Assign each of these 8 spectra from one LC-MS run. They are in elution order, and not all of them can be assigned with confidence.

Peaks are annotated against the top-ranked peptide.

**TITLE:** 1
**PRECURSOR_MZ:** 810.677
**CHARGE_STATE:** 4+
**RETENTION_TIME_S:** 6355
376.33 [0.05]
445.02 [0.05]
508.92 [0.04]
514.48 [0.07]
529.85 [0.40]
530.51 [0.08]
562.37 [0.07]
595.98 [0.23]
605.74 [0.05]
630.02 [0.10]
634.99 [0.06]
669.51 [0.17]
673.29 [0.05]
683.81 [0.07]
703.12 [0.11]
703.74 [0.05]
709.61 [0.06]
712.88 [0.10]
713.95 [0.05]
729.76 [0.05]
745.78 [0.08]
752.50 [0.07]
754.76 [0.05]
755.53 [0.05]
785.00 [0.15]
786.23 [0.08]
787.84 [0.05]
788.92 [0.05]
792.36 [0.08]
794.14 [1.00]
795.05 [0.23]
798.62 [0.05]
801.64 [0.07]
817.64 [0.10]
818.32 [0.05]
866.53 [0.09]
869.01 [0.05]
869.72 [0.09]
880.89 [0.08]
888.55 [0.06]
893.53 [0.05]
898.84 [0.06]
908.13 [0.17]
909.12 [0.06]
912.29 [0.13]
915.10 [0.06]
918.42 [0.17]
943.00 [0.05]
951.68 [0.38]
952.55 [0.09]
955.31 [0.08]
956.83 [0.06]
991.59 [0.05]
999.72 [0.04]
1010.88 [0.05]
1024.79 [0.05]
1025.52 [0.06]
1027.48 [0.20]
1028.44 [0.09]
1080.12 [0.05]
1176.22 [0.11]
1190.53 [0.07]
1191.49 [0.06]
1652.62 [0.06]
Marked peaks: {"y1 +K(+229.16)": 376.33, "y3 +GE": 562.37, "y6 +PTQ": 888.55, "y10++": 794.14, "y10+++": 529.85, "y11++ +C(+125.05)": 908.13, "y12++ +S": 951.68, "b7": 1027.48, "b8 +Y": 1190.53, "b8++": 595.98, "b9++ +F": 669.51, "b10++ +S": 712.88, "b11 +C(+125.05)": 1652.62, "b15++": 1176.22, "y4-NH3": 673.29, "y10-H2O++": 785.00, "b12-H2O++": 866.53, "b13-H2O++": 915.10, "b6 or y19+++": 912.29, "b7 M+1": 1028.44, "b8 M+1": 1191.49}
Best candidate: (+229.16)-IYSTAFDYFSC(+125.05)PPK(+229.16)FPTQGEK(+229.16) at M+1
Conf.: 0.99
Runners-up: nothing close
Mods: a TMT 6/10/11-plex tag on the N-terminus, N-ethylmaleimide on C11, a TMT 6/10/11-plex tag on K14 and a TMT 6/10/11-plex tag on K21

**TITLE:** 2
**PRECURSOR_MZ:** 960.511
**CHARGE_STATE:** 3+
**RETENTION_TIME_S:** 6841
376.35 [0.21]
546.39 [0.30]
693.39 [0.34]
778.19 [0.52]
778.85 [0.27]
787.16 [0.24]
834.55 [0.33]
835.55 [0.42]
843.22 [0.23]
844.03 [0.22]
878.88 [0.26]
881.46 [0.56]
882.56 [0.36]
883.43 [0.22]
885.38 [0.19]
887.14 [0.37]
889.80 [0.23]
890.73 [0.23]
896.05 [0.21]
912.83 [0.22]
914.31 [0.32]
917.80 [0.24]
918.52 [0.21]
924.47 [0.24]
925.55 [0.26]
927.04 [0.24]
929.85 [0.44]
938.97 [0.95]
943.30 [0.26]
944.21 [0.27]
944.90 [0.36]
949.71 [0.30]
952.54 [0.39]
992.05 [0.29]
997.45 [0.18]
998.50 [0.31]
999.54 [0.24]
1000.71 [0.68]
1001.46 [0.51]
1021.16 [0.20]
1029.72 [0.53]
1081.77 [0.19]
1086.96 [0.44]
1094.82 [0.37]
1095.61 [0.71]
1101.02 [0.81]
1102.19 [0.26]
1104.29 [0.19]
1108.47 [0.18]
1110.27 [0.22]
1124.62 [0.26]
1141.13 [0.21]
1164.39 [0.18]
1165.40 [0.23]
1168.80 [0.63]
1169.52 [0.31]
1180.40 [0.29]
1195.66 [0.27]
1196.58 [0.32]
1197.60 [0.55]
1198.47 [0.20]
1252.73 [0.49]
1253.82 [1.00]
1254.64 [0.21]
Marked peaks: none made
Best candidate: no confident match

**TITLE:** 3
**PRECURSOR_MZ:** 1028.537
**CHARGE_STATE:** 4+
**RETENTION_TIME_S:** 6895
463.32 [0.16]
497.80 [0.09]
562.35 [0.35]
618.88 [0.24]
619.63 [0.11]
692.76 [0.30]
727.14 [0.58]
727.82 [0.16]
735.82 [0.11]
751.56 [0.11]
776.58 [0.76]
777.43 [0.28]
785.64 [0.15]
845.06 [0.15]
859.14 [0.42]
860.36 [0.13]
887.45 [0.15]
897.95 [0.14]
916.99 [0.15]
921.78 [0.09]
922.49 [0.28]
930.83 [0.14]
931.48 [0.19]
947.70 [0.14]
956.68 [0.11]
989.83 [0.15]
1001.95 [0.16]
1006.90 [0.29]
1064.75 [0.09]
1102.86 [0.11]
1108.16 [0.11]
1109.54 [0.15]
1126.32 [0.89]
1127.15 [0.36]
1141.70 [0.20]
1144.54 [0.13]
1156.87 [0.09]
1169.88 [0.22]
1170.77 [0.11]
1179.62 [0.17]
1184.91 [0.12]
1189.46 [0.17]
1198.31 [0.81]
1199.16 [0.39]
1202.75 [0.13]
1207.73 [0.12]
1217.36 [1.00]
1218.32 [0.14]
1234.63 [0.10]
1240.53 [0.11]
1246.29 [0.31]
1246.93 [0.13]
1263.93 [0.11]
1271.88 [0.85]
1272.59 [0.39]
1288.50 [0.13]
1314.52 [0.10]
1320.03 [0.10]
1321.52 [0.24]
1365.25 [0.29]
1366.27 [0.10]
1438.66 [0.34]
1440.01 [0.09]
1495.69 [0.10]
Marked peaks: {"y2 +SK(+229.16)": 463.32, "y13++": 947.70, "y16++ +PFL": 1126.32, "y17++ +S": 1169.88, "y18++ +G": 1198.31, "y19++ +F": 1271.88, "y20++ +V": 1321.52, "y22++ +FS": 1438.66, "b8++": 497.80, "b9++ +E": 562.35, "b10++ +I": 618.88, "b11++ +F": 692.76, "b12++ +S": 735.82, "b13++ +V": 785.64, "b15++ +FG": 887.45, "b16++ +S": 930.83, "b19++ +PFL": 1109.54, "b20++ +K(+229.16)": 1288.50, "b26+++": 1064.75, "b30+++": 1217.36, "b31+++ +S": 1246.29, "b14++ or b20+++": 859.14}
Best candidate: (+229.16)-AVIGDHGDEIFSVFGSPFLK(+229.16)DGAS(+27.99)EEETNLSK(+229.16)
Conf.: 0.40
Runners-up: (+229.16)-AVIGDHGDEIFSVFGSPFLK(+229.16)DGASEEET(+27.99)NLSK(+229.16) - 0.35
The site of the modification is ambiguous.

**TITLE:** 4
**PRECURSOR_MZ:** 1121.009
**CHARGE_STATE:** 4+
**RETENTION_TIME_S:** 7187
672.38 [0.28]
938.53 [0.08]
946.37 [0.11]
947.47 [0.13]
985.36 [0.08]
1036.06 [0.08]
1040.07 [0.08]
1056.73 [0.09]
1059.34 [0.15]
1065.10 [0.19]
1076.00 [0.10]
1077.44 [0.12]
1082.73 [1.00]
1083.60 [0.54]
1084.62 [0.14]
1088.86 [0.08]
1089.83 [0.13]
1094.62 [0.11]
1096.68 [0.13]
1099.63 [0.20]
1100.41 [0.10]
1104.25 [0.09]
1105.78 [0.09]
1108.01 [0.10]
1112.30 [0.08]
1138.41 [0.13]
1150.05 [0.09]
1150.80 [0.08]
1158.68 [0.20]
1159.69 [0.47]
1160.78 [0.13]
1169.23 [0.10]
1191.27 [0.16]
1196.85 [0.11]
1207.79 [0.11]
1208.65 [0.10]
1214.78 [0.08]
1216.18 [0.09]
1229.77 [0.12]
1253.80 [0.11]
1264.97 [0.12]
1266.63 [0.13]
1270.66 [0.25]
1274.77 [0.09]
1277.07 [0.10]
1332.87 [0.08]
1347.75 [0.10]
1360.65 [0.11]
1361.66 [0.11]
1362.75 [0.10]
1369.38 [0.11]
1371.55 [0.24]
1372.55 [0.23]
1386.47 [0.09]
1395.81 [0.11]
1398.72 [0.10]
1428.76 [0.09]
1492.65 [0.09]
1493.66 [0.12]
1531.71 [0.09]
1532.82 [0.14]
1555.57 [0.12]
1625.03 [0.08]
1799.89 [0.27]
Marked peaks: {"y6": 672.38, "y18++": 985.36, "y20++ +PP": 1082.73, "b6": 1094.62, "b8 +NY": 1371.55, "b18++": 1207.79, "b21++ +PPY": 1386.47, "b6-NH3": 1077.44, "y29++ or a10": 1555.57, "b8 M+1": 1372.55}
Best candidate: (+229.16)-DC(+125.05)FPYNNYPDSDDDTEAPPPYSPIGDDVQLLPTPSDR at M+1
Conf.: 0.55
Runners-up: nothing close

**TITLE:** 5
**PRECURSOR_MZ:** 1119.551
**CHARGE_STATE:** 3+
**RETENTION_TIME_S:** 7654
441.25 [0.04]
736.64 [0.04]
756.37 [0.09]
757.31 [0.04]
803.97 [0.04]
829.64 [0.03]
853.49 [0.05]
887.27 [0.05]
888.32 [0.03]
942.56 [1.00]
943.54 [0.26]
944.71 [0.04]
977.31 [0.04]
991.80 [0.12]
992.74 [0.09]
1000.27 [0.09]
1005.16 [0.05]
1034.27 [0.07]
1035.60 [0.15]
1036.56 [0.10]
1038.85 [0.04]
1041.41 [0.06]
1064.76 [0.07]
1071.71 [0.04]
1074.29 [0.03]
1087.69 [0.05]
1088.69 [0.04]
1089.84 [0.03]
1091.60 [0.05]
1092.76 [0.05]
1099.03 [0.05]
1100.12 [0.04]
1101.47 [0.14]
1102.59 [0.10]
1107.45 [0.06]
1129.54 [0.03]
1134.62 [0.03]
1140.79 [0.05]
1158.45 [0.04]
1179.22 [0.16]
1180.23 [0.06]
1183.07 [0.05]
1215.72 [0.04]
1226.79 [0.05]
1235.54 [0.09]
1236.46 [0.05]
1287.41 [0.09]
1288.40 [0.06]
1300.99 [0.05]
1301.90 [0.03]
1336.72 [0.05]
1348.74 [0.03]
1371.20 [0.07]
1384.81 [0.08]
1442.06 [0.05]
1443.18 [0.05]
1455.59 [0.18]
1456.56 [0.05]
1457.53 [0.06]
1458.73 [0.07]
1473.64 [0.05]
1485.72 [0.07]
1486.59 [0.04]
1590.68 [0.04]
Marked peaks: {"y9": 1041.41, "y14++": 942.56, "y15++ +V": 991.80, "y16++ +S": 1035.60, "y19++ +TGE": 1179.22, "y20++ +L": 1235.54, "y21++ +M": 1300.99, "y22++ +A": 1336.72, "y24++ +DE": 1458.73, "b3 +C(+125.05)IV": 441.25, "b6 +DEA": 756.37, "b7 +M": 887.27, "b8 +L": 1000.27, "b9 +T": 1101.47, "b11 +GE": 1287.41, "b13 +SV": 1473.64, "b23++": 1442.06, "b24++ +S": 1485.72, "b13-H2O": 1455.59, "b6 M+1": 757.31, "b7 M+1": 888.32, "b9 M+1": 1102.59, "b11 M+1": 1288.40, "b13-H2O M+1": 1456.56}
Best candidate: C(+125.05)IVDEAMLTGESVPQMK(+229.16)EPIEDLSPDR
Conf.: 0.99
Runners-up: nothing close
Mods: N-ethylmaleimide on C1 and a TMT 6/10/11-plex tag on K17

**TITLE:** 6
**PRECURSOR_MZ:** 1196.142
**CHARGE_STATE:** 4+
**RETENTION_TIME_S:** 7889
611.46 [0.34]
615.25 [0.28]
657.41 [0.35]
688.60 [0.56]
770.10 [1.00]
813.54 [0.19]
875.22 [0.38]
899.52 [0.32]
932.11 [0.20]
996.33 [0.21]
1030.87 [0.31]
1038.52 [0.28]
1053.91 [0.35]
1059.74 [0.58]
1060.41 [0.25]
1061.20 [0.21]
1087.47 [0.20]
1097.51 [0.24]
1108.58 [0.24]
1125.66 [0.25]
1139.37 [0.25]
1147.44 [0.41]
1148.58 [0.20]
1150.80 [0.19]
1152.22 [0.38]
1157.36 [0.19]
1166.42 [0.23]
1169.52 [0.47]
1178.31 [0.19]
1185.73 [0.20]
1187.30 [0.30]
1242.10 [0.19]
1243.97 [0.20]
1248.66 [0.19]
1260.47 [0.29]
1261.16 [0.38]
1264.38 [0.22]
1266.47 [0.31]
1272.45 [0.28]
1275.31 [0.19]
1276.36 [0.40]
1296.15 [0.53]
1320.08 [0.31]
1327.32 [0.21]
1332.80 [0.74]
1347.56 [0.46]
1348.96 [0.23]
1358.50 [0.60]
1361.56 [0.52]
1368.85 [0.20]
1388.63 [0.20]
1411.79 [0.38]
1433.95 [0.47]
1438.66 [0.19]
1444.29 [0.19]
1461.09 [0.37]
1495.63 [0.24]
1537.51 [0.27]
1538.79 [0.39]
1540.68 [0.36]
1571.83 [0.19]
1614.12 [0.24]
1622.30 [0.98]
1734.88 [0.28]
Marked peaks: {"y5": 611.46, "y10": 1038.52, "y11 +S": 1125.66, "y20++": 1059.74, "y30++": 1622.30, "b8++": 615.25, "b9++ +F": 688.60, "b10 +Y": 1538.79, "b10++": 770.10, "b12++ +PL": 875.22, "b14++ +LE": 996.33, "b15++ +D": 1053.91, "b30+++": 1248.66, "b37+++": 1461.09, "y11-NH3": 1108.58}
Best candidate: (+229.16)-LK(+229.16)DVGGEAFYPLLEDDQSNLPHSNSNNELSAAATLPLIIR at M+1
Conf.: 0.65
Runners-up: (+229.16)-LK(+229.16)DVGGEAFYPLLEDDQSN(+0.98)LPHSNSNNELSAAATLPLIIR - 0.10
Either deamidation, or the instrument picked a heavier isotope.

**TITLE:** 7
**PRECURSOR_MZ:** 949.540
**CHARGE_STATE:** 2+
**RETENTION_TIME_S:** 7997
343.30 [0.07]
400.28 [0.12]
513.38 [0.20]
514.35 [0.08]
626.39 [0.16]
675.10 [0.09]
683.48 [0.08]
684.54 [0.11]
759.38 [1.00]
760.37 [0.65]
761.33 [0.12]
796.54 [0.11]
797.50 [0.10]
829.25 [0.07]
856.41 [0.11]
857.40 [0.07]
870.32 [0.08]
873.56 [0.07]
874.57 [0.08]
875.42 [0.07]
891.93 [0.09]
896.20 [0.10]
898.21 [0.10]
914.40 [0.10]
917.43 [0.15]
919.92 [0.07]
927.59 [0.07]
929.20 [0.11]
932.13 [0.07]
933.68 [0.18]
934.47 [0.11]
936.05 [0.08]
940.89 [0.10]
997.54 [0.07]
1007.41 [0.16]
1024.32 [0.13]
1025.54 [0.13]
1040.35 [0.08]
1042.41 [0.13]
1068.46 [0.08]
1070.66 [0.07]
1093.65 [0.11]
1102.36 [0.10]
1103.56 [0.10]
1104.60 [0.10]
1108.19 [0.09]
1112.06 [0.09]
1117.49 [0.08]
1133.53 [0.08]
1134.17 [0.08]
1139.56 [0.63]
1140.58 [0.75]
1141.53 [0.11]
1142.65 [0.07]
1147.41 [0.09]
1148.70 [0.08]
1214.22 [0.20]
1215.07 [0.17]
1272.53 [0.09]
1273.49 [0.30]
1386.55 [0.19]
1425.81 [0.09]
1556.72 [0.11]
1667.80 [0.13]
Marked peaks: {"y7": 759.38, "y8 +N(+0.98)": 874.57, "y9 +C(+125.05)": 1102.36, "y11 +GL": 1272.53, "b1 +(+229.16)-L": 343.30, "b2 +G": 400.28, "b3 +I": 513.38, "b4 +L": 626.39, "b5 +G": 683.48, "b6 +L": 796.54, "b8 +C(+125.05)N(+0.98)": 1139.56, "y8-H2O": 856.41, "b3 M+1": 514.35}
Best candidate: (+229.16)-LGILGLC(+125.05)N(+0.98)TLAIEGR
Conf.: 0.99
Runners-up: nothing close
Mods: a TMT 6/10/11-plex tag on the N-terminus, N-ethylmaleimide on C7 and deamidation on N8

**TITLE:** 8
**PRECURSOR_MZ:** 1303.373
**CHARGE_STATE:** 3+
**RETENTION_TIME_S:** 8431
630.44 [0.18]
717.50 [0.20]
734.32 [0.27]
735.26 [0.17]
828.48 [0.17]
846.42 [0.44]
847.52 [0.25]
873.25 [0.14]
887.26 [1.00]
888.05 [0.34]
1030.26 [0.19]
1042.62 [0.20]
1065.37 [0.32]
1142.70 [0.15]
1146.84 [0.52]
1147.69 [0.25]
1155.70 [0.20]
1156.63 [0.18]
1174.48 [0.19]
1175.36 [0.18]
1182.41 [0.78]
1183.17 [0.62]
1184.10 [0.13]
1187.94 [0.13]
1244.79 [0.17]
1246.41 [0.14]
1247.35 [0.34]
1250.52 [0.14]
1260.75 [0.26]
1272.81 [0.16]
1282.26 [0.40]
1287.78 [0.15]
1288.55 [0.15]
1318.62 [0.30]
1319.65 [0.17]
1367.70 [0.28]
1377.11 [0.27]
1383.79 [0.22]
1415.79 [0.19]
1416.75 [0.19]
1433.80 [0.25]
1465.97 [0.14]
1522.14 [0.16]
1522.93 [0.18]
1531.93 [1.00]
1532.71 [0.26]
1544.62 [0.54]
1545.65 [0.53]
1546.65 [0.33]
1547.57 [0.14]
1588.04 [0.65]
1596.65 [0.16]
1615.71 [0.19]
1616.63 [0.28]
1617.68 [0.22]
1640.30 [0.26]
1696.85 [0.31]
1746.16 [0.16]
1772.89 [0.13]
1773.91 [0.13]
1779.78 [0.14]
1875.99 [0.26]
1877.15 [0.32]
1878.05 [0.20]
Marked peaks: {"y5": 734.32, "y9": 1174.48, "y11 +GS": 1318.62, "y13 +PE": 1544.62, "y14 +A": 1615.71, "y20++": 1246.41, "y22++ +FL": 1377.11, "b4": 630.44, "b5 +S": 717.50, "b6 +E": 846.42, "b8 +PV": 1042.62, "b9 +L": 1155.70, "b12 +FLK(+229.16)": 1772.89, "b12++": 887.26, "b16++": 1065.37, "b17++ +Y": 1146.84, "b18++ +A": 1182.41, "b6-H2O": 828.48, "b22++ or y22-H2O++": 1367.70, "b11 or b23++": 1415.79, "b6 M+1": 847.52, "b9 M+1": 1156.63, "y11 M+1": 1319.65, "y13 M+1": 1545.65, "b12 M+1": 1773.91}
Best candidate: (+229.16)-STVLSEPVLFLK(+229.16)PSTAYAPEGSPVLMPAYC(+125.05)R at M+1
Conf.: 0.90
Runners-up: nothing close
Mods: a TMT 6/10/11-plex tag on the N-terminus, a TMT 6/10/11-plex tag on K12 and N-ethylmaleimide on C30

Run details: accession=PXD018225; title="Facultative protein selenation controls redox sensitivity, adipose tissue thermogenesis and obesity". Species: Mus musculus. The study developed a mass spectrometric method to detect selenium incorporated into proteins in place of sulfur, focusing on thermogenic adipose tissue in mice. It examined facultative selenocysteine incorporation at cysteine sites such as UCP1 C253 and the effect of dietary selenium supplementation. Peptides were produced with trypsin as the protease. Which instrument and fragmentation? LTQ Orbitrap Velos and CID. Expect fragment mass errors of up to 0.5 m/z.